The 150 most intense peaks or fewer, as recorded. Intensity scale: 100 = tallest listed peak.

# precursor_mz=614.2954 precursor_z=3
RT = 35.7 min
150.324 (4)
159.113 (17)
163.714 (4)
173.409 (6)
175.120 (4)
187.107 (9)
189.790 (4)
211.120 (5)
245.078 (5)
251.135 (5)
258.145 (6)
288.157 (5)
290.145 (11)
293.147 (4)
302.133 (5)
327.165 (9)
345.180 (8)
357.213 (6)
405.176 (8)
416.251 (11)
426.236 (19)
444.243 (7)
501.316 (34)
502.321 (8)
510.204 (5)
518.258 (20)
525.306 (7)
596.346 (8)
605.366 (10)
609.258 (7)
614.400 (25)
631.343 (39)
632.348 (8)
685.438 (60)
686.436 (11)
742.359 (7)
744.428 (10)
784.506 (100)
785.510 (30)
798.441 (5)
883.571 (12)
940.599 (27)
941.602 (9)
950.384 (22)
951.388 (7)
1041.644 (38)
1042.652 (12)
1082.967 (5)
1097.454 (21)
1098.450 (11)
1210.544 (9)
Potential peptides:
1. VEHENPDEFILLDDR [confident]
Modified residues: none
Chemical formula: C80H121N21O29
Precursor mass error: +0.3 ppm
Matched intensity: 24%
Species: Ferrimicrobium acidiphilum
Observed mass: 1839.864 Da
Peptide ends: one end was not made by the enzyme
Peak labels:
mz,ion
175.12,y1
290.15,y2
405.18,y3
518.26,y4
609.26,b5
631.34,y5
632.35,y5 isotope
744.43,y6
950.38,b8
951.39,b8 isotope
1097.45,b9
1098.45,b9 isotope
1210.54,b10

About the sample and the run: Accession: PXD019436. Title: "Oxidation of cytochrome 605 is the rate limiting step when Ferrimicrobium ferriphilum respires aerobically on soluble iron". In terms of species, the sample is from Ferrimicrobium acidiphilum DSM 19497. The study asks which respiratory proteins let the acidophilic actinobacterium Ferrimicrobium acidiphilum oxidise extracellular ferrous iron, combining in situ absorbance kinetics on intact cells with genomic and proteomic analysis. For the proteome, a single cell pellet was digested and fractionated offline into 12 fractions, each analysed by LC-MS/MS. The sample: strain: DSM 19497; material: cells. enzyme=trypsin. Fragment spectra were generated by HCD and measured on Orbitrap Fusion.